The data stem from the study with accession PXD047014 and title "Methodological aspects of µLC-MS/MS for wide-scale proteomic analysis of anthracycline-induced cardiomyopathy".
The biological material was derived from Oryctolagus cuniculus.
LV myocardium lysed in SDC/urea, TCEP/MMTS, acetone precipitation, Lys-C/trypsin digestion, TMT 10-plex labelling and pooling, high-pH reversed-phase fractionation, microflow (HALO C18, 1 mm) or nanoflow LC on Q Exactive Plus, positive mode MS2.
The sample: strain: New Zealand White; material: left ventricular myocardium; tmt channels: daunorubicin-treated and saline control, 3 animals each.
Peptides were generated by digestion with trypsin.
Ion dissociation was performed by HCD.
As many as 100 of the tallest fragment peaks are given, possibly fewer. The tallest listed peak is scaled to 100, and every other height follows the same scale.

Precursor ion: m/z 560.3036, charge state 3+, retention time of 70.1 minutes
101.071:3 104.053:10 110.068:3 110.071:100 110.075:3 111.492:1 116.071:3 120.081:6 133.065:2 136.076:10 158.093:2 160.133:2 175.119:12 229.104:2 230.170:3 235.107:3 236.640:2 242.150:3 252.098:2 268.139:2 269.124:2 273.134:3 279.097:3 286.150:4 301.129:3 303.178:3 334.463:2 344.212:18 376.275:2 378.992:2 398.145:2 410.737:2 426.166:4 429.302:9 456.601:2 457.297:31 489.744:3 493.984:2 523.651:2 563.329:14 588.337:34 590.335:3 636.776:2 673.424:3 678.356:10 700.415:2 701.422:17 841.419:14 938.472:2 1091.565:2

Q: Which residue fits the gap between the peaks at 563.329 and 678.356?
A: Delta = 115.027; match: aspartate (D) (residue mass 115.027).

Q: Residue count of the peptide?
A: 11 amino acid residues.

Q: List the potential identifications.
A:
1. [TMT6plex]-NLMLHYDFLQR: 0.99

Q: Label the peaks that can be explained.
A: 110.071 H immonium | 588.337 b3 | 457.297 b2 | 344.212 b1 | 701.422 b4 | 841.419 y6 | 563.329 y4 | 175.119 y1 | 678.356 y5 | 104.053 M immonium | 136.076 Y immonium | 429.302 a2 | 120.081 F immonium | 286.150 y2-NH3 | 426.166 int(YDF) | 230.170 tag ion | 673.424 a4 | 303.178 y2 | 301.129 int(HY) | 489.744 y7^2 | 279.097 int(YD) | 101.071 Q immonium | 273.134 int(HY-CO) | 242.150 int(LQ) | 1091.565 y8 | 158.093 y1-NH3 | 410.737 b5-H2O^2

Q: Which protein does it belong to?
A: Complement component C8 beta chain (C8B, P98137), residues 310 to 320.